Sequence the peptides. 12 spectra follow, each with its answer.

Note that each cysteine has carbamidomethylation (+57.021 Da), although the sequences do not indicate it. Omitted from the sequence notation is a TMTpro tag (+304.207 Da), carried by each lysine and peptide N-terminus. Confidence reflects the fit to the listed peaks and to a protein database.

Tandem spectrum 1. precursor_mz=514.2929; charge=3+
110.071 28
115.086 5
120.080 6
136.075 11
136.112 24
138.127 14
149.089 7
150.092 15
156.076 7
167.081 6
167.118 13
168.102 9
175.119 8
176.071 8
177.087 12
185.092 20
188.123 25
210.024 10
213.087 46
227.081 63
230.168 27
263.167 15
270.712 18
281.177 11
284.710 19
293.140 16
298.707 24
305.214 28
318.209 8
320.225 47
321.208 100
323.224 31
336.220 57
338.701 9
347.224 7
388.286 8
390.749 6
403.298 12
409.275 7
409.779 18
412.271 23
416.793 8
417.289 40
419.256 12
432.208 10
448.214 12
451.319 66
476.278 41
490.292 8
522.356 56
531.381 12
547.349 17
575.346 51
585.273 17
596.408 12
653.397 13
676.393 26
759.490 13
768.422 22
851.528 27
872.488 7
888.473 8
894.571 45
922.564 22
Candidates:
1. NGVTPDMAK (99%)
Calculated mass: 1539.8576 Da
Share of listed intensity explained: 25%
Bonds covered: 8 of 8
Observed mass: 1539.857 Da
Fragment annotation:
305.214: intact tag
419.256: b1
451.319: y1
476.278: b2
522.356: y2
547.349: a3
575.346: b3
653.397: y3
676.393: b4
768.422: y4
888.473: b6

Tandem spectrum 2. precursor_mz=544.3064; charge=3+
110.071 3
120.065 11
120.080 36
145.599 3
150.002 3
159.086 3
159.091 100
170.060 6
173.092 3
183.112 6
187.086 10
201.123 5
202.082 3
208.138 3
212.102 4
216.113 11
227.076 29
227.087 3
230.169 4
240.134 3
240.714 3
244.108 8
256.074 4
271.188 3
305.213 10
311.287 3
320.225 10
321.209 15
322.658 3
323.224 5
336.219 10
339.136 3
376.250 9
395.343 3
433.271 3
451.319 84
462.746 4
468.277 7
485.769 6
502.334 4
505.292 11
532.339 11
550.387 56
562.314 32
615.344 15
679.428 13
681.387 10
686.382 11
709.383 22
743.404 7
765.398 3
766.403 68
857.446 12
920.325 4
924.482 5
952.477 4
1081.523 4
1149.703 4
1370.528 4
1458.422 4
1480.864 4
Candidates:
1. AEGFGWEVK (99%)
Calculated mass: 1629.9012 Da
Share of listed intensity explained: 64%
Bonds covered: 8 of 8
Observed mass: 1629.897 Da
Fragment annotation:
120.080: Imm-F
159.091: Imm-W
216.113: int GW-CO
244.108: int GW
305.213: intact tag
376.250: b1
451.319: y1
505.292: b2
550.387: y2
562.314: b3
679.428: y3
681.387: a4
709.383: b4
766.403: b5
924.482: a6
952.477: b6
1081.523: b7

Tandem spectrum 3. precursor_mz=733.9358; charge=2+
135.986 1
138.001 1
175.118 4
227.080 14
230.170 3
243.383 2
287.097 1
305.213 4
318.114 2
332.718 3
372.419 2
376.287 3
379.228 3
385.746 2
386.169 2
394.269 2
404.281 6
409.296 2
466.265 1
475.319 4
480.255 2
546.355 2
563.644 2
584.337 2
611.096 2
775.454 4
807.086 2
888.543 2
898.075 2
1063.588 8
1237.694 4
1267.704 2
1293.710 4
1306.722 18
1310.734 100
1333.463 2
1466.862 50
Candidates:
1. VAATQLVAAYR (90%)
Calculated mass: 1465.8578 Da
Share of listed intensity explained: 33%
Bonds covered: 7 of 10
Observed mass: 1465.857 Da
Fragment annotation:
175.118: y1
305.213: intact tag
376.287: a1
404.281: b1
475.319: b2
480.255: y4
546.355: b3
775.454: b5
888.543: b6
1063.588: y10
1466.862: prec

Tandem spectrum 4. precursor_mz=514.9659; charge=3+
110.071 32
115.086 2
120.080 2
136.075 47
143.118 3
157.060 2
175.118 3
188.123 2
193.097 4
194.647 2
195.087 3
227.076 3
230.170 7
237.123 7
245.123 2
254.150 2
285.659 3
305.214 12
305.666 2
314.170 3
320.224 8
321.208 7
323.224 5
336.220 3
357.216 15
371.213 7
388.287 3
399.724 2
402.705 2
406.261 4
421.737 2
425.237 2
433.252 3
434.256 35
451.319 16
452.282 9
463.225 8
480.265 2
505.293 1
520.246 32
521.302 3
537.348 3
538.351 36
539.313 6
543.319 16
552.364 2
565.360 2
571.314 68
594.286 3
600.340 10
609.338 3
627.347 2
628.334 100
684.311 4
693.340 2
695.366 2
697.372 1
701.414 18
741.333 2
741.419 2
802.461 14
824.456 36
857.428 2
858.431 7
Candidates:
1. EHGLTYSK (99%)
Calculated mass: 1541.8699 Da
Share of listed intensity explained: 71%
Bonds covered: 7 of 7
Observed mass: 1541.876 Da
Fragment annotation:
110.071: Imm-H
136.075: Imm-Y
195.087: int HG
305.214: intact tag
305.666: b3-H2O²⁺
371.213: b4²⁺
406.261: a1
421.737: b5²⁺
434.256: b1
451.319: y1
538.351: y2
543.319: a2
571.314: b2
600.340: a3
628.334: b3
701.414: y3
741.419: b4
802.461: y4
824.456: b5-H2O

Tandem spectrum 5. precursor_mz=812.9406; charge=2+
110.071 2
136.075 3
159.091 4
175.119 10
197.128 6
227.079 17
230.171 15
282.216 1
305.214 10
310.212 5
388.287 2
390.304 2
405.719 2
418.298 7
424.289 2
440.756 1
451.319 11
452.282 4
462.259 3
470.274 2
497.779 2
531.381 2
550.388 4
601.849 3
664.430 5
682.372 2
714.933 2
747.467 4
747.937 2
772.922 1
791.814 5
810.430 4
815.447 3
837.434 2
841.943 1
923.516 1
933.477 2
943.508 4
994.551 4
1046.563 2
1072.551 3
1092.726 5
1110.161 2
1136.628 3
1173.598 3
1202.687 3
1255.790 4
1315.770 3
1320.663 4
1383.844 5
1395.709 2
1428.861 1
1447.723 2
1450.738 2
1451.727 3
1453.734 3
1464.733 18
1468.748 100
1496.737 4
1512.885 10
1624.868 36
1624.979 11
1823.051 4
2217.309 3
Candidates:
1. FTEQLAAAWQR (90%)
Calculated mass: 1623.8694 Da
Share of listed intensity explained: 23%
Bonds covered: 8 of 10
Observed mass: 1623.867 Da
Fragment annotation:
159.091: Imm-W
175.119: y1
305.214: intact tag
424.289: a1
452.282: b1
682.372: b3
810.430: b4
815.447: y7
923.516: b5
943.508: y8
994.551: b6
1072.551: y9
1136.628: b8
1173.598: y10
1624.868: prec

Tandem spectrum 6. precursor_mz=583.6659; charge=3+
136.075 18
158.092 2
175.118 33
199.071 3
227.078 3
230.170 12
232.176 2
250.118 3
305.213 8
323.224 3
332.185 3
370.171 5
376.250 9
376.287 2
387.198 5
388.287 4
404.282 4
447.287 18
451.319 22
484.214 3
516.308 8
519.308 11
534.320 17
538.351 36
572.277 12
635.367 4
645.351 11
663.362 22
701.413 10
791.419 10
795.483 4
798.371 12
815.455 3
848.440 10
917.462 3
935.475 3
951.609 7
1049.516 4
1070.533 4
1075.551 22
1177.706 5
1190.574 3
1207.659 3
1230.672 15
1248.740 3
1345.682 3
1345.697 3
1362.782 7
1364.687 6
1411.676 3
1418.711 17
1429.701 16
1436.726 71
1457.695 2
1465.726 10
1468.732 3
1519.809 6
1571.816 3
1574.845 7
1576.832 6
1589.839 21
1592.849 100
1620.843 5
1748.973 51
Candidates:
1. VDKPEANPDR (99%)
Calculated mass: 1747.9714 Da
Share of listed intensity explained: 25%
Bonds covered: 7 of 9
Observed mass: 1747.976 Da
Fragment annotation:
158.092: y1-NH3
175.118: y1
305.213: intact tag
370.171: y3-NH3
376.287: a1
387.198: y3
404.282: b1
484.214: y4-NH3
519.308: b2
572.277: y5
798.371: y7
951.609: b3
1177.706: b5
1230.672: y8
1248.740: b6
1345.697: y9
1362.782: b7
1748.973: prec

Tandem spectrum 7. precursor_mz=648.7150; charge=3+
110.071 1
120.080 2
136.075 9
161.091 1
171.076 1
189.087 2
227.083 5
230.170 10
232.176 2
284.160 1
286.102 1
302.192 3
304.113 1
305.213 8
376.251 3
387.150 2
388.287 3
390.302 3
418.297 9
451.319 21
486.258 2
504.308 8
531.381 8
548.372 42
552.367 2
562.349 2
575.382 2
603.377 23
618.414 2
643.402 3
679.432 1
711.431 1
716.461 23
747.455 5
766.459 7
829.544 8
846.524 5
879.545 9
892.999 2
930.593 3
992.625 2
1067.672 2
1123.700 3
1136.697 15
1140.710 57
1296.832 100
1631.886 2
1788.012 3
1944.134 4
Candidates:
1. AQVIITSDTYPK (99%)
Calculated mass: 1943.1225 Da
Share of listed intensity explained: 36%
Bonds covered: 9 of 11
Observed mass: 1943.123 Da
Fragment annotation:
136.075: Imm-Y
286.102: int TSD-H2O
304.113: int TSD
305.213: intact tag
376.251: b1
451.319: y1
504.308: b2
548.372: y2
575.382: a3
603.377: b3
711.431: y3
716.461: b4
829.544: b5
930.593: b6
1944.134: prec

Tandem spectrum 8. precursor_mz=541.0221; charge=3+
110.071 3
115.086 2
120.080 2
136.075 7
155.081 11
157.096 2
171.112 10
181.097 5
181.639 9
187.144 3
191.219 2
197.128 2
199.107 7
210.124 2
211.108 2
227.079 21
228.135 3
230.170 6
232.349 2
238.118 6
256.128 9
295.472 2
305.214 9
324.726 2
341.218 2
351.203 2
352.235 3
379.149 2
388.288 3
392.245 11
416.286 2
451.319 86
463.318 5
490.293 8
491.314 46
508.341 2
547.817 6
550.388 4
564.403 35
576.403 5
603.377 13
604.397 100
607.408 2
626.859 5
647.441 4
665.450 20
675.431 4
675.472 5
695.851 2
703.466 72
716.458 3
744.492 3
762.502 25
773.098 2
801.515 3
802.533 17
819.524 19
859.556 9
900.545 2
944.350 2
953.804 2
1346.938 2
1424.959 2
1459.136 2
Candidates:
1. SVIVVGPTLK (99%)
Calculated mass: 1620.0471 Da
Share of listed intensity explained: 79%
Bonds covered: 9 of 9
Observed mass: 1620.044 Da
Fragment annotation:
155.081: int GP
157.096: int VG
171.112: int PT-CO
181.097: int PT-H2O
199.107: int PT
238.118: int GPT-H2O
256.128: int GPT
305.214: intact tag
392.245: b1
451.319: y1
463.318: a2
491.314: b2
564.403: y2
576.403: a3
604.397: b3
647.441: y3-H2O
665.450: y3
675.472: a4
703.466: b4
744.492: y4-H2O
762.502: y4
801.515: y5-H2O
802.533: b5
819.524: y5
859.556: b6

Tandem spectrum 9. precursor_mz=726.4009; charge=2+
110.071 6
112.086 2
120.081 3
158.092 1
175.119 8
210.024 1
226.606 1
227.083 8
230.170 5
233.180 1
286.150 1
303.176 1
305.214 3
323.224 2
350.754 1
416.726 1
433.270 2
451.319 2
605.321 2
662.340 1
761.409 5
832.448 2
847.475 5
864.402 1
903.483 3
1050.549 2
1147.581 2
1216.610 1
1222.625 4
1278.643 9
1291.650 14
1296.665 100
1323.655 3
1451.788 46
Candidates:
1. GNEGVAAFVQR (90%)
Calculated mass: 1450.7853 Da
Share of listed intensity explained: 35%
Bonds covered: 8 of 10
Observed mass: 1450.787 Da
Fragment annotation:
112.086: Imm-R-NH3
120.081: Imm-F
158.092: y1-NH3
175.119: y1
286.150: y2-NH3
303.176: y2
305.214: intact tag
605.321: b3
662.340: b4
761.409: b5
832.448: b6
847.475: y8
903.483: b7
1050.549: b8
1451.788: prec

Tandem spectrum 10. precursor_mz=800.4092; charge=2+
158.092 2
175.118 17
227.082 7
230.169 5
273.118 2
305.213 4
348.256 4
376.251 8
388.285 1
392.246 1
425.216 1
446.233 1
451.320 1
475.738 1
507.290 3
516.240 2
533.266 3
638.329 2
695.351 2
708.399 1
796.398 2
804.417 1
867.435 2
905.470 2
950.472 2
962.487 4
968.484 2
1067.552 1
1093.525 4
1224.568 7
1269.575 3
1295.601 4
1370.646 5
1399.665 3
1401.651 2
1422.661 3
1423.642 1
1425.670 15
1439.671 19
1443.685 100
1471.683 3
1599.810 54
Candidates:
1. AMMGTATVSGVDR (99%)
Calculated mass: 1598.8081 Da
Share of listed intensity explained: 42%
Bonds covered: 10 of 12
Observed mass: 1598.804 Da
Fragment annotation:
158.092: y1-NH3
175.118: y1
273.118: y2-NH3
305.213: intact tag
348.256: a1
376.251: b1
446.233: y4
507.290: b2
516.240: y5-NH3
533.266: y5
638.329: b3
695.351: b4
796.398: b5
804.417: y8
867.435: b6
905.470: y9
950.472: b7-H2O
962.487: y10
968.484: b7
1067.552: b8
1093.525: y11
1224.568: y12
1599.810: prec

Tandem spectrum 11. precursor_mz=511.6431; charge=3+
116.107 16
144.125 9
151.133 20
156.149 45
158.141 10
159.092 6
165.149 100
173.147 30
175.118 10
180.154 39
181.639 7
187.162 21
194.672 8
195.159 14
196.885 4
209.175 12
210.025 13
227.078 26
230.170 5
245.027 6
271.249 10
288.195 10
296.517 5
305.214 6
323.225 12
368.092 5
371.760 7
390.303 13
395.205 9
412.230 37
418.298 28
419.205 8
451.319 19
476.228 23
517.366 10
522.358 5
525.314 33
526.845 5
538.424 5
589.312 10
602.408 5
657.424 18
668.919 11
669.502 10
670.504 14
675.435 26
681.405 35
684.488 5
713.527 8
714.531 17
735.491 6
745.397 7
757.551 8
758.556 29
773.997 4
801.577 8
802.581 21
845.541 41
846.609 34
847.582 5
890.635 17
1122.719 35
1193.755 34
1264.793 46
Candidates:
1. IVGTLGVIGPM[+15.9949]R (99%)
Calculated mass: 1531.9081 Da
Share of listed intensity explained: 31%
Bonds covered: 9 of 11
Observed mass: 1531.907 Da
Fragment annotation:
175.118: y1
305.214: intact tag
390.303: a1
412.230: y4-CH4SO
418.298: b1
419.205: y3
476.228: y4
517.366: b2
525.314: y5-CH4SO
589.312: y5
657.424: b4-H2O
675.435: b4
681.405: y7-CH4SO
745.397: y7
845.541: b6
1193.755: b10-H2O

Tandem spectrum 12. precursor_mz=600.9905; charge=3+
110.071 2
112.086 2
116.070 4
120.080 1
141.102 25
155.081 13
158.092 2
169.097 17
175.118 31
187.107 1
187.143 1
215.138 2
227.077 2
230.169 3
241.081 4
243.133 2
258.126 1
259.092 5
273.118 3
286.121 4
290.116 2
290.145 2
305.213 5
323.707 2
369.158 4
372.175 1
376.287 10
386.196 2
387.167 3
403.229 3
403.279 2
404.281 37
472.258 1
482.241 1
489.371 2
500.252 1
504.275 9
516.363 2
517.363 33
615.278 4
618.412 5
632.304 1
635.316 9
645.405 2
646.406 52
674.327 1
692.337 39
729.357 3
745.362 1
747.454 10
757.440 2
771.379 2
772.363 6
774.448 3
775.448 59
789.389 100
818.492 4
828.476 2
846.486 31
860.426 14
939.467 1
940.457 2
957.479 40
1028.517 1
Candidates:
1. VLEEAPAPGMTPER (90%)
Calculated mass: 1799.9412 Da
Share of listed intensity explained: 57%
Bonds covered: 6 of 13
Observed mass: 1799.950 Da
Fragment annotation:
112.086: Imm-R-NH3
141.102: int AP-CO
155.081: int PG
158.092: y1-NH3
169.097: int AP
175.118: y1
215.138: int LE-CO
241.081: int EE-H2O
243.133: int LE
259.092: int EE
286.121: int PGM
290.116: int GMT
305.213: intact tag
372.175: int LEE
376.287: a1
387.167: int PGMT
404.281: b1
489.371: a2
517.363: b2
618.412: a3
646.406: b3
747.454: a4
757.440: b4-H2O
775.448: b4
818.492: a5
828.476: b5-H2O
846.486: b5

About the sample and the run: Enzymatic digestion was performed using trypsin. Acquisition instrument: Orbitrap Exploris 480. Fragment m/z values are singly charged equivalents where a charge could be assigned, and as recorded otherwise.